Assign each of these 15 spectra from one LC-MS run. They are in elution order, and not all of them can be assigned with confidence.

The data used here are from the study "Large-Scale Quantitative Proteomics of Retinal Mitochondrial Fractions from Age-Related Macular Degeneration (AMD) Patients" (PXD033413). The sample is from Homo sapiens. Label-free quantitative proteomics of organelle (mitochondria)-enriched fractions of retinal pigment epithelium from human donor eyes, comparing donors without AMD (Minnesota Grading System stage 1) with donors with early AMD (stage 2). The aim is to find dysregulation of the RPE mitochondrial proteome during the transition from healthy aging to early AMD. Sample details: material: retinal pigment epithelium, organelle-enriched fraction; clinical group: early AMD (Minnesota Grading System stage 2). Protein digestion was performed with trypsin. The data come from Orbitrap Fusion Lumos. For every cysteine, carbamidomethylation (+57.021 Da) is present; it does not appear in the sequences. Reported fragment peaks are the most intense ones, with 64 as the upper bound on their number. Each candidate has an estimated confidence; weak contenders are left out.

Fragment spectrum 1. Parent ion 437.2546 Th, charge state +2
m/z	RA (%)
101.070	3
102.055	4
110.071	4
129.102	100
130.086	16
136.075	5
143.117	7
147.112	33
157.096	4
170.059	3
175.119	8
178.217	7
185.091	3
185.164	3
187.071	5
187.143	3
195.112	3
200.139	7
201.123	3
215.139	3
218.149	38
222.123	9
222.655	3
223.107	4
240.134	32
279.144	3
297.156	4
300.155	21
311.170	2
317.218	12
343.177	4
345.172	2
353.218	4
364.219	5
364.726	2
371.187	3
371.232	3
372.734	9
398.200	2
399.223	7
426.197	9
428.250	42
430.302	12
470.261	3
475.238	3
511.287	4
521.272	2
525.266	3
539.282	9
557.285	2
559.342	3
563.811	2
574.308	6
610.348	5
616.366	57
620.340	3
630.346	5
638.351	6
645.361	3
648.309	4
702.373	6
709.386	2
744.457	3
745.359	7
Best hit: EKGELVAK
Confidence in the match: near certain
Peak identities:
102.055: a1
129.102: y1-H2O
130.086: y1-NH3
147.112: y1
187.071: int(GE)
200.139: y2-H2O
201.123: y2-NH3
218.149: y2
240.134: b2-H2O
297.156: b3-H2O
300.155: int(GEL)
317.218: y3
364.219: y7-NH3++
372.734: y7++
399.223: int(GELV)
426.197: b4-H2O
428.250: prec-H2O++
430.302: y4
539.282: b5-H2O
557.285: b5
559.342: y5
616.366: y6
638.351: b6-H2O
709.386: b7-H2O
744.457: y7

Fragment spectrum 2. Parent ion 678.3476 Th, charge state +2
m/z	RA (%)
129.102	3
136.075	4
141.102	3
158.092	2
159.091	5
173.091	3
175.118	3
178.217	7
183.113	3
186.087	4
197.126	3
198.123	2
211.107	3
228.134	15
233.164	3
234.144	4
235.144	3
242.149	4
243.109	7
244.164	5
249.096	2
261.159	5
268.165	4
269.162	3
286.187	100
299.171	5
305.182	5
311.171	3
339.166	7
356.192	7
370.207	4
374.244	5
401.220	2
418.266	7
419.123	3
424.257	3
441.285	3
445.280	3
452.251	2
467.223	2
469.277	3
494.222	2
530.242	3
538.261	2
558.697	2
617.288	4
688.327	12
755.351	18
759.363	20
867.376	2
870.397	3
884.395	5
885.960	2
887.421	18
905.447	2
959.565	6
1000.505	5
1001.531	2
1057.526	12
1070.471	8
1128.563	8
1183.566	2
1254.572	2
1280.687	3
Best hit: LNAGLQAASEDPR[Methyl]
Confidence in the match: toss-up
Peak identities:
158.092: int(NA-CO)
186.087: int(NA)
211.107: b2-NH3
228.134: b2
242.149: int(LQ)
243.109: int(NAG)
269.162: y2-NH3
286.187: y2
299.171: b3
339.166: b4-NH3
356.192: b4
370.207: int(AGLQ)
441.285: a5
452.251: b5-NH3
469.277: b5
617.288: y5
688.327: y6
759.363: y7
870.397: y8-NH3
887.421: y8
1000.505: y9
1057.526: y10
1128.563: y11

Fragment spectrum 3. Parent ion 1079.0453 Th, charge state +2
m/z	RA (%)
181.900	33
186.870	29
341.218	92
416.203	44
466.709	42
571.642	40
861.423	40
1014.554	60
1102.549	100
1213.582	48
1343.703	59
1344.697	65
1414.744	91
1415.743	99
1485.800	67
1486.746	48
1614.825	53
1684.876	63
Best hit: AQNSAAQAAIQGALNGPDHPPK as its M+1 isotope
Confidence in the match: very likely
Peak identities:
341.218: y3
861.423: y8
1102.549: y11
1213.582: y12-NH3
1343.703: y13
1344.697: y13 13C
1414.744: y14
1415.743: y14 13C
1485.800: y15
1684.876: y17

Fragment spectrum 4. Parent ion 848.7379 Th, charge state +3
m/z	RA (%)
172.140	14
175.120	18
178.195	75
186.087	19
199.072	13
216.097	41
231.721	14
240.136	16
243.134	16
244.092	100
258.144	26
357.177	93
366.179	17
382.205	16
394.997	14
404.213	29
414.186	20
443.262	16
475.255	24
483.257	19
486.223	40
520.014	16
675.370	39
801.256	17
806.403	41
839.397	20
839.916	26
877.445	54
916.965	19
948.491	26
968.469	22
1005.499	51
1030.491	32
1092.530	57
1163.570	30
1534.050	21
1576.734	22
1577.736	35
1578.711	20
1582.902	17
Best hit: NELEPEKQPMNAASGAAMSLAGAEK
Confidence in the match: near certain
Peak identities:
186.087: int(NA)
216.097: a2
243.134: int(EL)
244.092: b2
258.144: y2-H2O
357.177: b3
404.213: y4
475.255: y5
483.257: int(PEKQ)
486.223: b4
675.370: y7
806.403: y8
877.445: y9
916.965: y19++
948.491: y10
968.469: b8
1005.499: y11
1092.530: y12
1163.570: y13
1576.734: y17
1577.736: y17 13C
1578.711: b15-H2O

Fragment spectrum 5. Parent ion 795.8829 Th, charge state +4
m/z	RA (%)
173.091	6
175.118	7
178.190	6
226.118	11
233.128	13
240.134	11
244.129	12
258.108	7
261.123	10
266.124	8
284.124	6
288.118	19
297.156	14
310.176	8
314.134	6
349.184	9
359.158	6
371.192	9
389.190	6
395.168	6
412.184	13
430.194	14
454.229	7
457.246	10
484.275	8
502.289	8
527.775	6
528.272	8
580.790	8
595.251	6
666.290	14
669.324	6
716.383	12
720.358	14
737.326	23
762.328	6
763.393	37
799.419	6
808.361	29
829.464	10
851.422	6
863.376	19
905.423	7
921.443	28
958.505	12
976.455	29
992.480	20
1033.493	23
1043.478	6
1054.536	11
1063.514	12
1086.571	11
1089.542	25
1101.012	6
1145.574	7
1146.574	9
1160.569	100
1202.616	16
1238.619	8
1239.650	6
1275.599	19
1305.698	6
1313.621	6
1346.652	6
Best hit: HQELETLKDLYNQDDNHQELGSFHIR as its M+1 isotope
Confidence in the match: very likely
Peak identities:
175.118: y1
266.124: b2
395.168: b3
716.383: y6
829.464: y7
851.422: b7
905.423: y15++
958.505: y8
1043.478: y17++
1086.571: y9
1101.012: y18++

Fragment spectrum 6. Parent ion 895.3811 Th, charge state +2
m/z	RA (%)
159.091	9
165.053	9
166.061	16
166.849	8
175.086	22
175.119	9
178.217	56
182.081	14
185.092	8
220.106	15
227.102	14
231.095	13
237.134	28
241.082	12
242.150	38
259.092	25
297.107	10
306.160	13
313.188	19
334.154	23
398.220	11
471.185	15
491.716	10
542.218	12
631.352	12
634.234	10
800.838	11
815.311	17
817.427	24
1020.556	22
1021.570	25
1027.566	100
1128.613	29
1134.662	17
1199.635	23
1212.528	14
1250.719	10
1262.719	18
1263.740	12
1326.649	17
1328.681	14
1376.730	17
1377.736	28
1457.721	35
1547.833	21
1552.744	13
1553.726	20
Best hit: EEFTAFLHPEEYDY
Confidence in the match: very likely
Peak identities:
182.081: y1
231.095: a2
241.082: b2-H2O
259.092: b2
297.107: y2
815.311: y6
1212.528: y9

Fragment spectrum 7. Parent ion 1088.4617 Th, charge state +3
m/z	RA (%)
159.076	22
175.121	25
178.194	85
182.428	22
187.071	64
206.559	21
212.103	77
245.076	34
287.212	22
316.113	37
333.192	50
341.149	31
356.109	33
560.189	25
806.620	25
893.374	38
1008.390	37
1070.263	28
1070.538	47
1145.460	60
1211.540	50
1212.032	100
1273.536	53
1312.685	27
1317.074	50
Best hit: GEEDEAPNPTLFTEMDTLQHDGDQMEWK
Confidence in the match: very likely
Peak identities:
159.076: a2
187.071: b2
212.103: int(PN)
245.076: int(ED)
316.113: b3
333.192: y2
560.189: b5
893.374: y7
1008.390: y8
1145.460: y9
1211.540: y20++
1212.032: y20++ 13C
1273.536: y10
1317.074: y22++

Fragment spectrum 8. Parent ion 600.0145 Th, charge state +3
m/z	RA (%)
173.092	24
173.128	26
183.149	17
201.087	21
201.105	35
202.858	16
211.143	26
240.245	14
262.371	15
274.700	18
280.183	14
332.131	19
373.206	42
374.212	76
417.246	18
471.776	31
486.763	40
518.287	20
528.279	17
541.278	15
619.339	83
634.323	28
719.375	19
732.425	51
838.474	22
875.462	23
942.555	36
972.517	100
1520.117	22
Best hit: VTIQELTAPLLTTAQAK
Confidence in the match: very likely
Peak identities:
173.128: a2
417.246: y4
471.776: y9++
518.287: y5
619.339: y6
732.425: y7
838.474: b8-H2O
942.555: y9

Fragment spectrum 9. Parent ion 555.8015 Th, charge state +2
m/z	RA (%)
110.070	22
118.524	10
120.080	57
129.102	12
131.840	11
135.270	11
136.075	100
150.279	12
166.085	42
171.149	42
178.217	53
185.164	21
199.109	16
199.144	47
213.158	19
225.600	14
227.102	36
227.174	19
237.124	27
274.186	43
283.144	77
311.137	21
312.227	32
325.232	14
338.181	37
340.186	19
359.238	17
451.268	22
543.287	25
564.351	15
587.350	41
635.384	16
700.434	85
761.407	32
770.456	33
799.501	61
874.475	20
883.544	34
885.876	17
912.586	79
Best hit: YFISHILAF
Confidence in the match: toss-up
Peak identities:
110.070: imm. H
120.080: imm. F
136.075: imm. Y
166.085: y1
237.124: y2
283.144: a2
311.137: b2
338.181: int(ISH)
761.407: b6
874.475: b7

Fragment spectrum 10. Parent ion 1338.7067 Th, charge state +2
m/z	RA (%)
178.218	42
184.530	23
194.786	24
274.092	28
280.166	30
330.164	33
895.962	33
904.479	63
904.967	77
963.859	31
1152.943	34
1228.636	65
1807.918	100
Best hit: ISELQPSLPPGSLQPLLSCSLDAPR as its M+1 isotope
Confidence in the match: toss-up
Peak identities:
330.164: b3
895.962: y17-NH3++
904.479: y17++
1228.636: y11
1807.918: y17

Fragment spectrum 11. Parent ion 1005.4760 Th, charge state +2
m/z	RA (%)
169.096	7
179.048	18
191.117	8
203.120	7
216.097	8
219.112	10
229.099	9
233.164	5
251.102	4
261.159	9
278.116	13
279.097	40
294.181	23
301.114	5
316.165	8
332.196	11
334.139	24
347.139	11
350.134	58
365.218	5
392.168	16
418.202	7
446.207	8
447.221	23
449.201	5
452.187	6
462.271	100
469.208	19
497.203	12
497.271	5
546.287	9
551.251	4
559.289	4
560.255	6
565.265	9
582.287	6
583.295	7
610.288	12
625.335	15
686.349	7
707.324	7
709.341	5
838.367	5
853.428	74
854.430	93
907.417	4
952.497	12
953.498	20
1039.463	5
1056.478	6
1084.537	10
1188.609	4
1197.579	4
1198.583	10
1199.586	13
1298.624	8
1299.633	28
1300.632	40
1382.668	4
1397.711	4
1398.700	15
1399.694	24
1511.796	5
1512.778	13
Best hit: MVPTINAINYALGNEMVC
Confidence in the match: toss-up
Peak identities:
179.048: y1
203.120: a2
278.116: y2
1188.609: b11

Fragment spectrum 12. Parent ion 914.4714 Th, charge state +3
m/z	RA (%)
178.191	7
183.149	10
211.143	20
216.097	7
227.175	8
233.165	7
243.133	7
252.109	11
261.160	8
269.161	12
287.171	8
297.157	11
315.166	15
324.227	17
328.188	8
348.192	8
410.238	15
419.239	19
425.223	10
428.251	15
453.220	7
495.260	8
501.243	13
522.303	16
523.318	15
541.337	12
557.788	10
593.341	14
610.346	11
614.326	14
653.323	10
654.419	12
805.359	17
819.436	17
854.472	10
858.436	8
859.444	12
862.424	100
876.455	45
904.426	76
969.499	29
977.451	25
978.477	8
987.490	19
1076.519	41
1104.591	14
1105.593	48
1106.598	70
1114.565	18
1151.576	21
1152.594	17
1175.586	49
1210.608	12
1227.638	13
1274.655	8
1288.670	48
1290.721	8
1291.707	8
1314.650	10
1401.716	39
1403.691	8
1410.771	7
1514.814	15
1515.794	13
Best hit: HNPGGPSSAVPLLLSYFQGPEAGPVHL
Confidence in the match: near certain
Peak identities:
252.109: b2
269.161: y2
324.227: int(PLL)
501.243: b11++
522.303: y5
557.788: b12++
593.341: y6
614.326: b13++
805.359: b9
819.436: y8
876.455: y9
904.426: b10
987.490: y10-NH3
1114.565: b12
1151.576: y11
1227.638: b13
1314.650: y12

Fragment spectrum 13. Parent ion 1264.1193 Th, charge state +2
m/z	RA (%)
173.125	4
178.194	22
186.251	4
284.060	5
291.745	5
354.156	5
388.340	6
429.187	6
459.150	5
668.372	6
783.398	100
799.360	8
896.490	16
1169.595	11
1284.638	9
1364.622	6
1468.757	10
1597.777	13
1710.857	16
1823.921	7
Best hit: DGNASGTTLLEALDCILPPTRPTD
Confidence in the match: very likely
Peak identities:
783.398: y7
799.360: b9-H2O
896.490: y8
1169.595: y10
1284.638: y11
1468.757: y13
1597.777: y14
1710.857: y15
1823.921: y16

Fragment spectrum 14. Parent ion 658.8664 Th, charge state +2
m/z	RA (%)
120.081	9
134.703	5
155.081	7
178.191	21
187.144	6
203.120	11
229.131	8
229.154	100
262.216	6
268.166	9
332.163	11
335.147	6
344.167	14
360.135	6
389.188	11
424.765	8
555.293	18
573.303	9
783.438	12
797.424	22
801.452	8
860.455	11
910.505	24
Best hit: VMTIAPGLFGTPL
Confidence in the match: very likely
Peak identities:
120.081: imm. F
155.081: int(PG)
203.120: a2
229.154: y2
268.166: int(PGL)
332.163: b3
573.303: int(PGLFGT)
783.438: b8
801.452: y8

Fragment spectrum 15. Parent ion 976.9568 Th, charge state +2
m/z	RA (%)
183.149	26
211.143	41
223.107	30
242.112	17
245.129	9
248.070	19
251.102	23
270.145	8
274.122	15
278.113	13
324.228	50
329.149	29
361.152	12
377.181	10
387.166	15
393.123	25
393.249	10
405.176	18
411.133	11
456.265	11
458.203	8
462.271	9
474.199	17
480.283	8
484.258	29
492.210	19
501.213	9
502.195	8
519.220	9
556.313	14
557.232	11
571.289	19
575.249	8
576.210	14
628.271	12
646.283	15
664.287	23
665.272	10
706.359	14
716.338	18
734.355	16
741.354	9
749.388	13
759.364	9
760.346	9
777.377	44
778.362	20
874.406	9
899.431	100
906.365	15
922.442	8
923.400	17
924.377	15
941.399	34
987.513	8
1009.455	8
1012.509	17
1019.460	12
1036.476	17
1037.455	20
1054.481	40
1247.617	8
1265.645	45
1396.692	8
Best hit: YNPGSYSTAIPLLCSYF
Confidence in the match: very likely
Peak identities:
242.112: int(PGS)
278.113: b2
324.228: int(IPL)
329.149: y2
361.152: int(LCS)
393.123: int(CSY-H2O)
405.176: int(PGSY)
411.133: int(CSY)
484.258: int(PLLC)
492.210: int(PGSYS)
501.213: b5-H2O
502.195: b5-NH3
519.220: b5
571.289: int(PLLCS)
576.210: y4
734.355: int(PLLCSY)
899.431: y7
924.377: b9-NH3
941.399: b9
1012.509: y8
1036.476: b10-H2O
1037.455: b10-NH3
1054.481: b10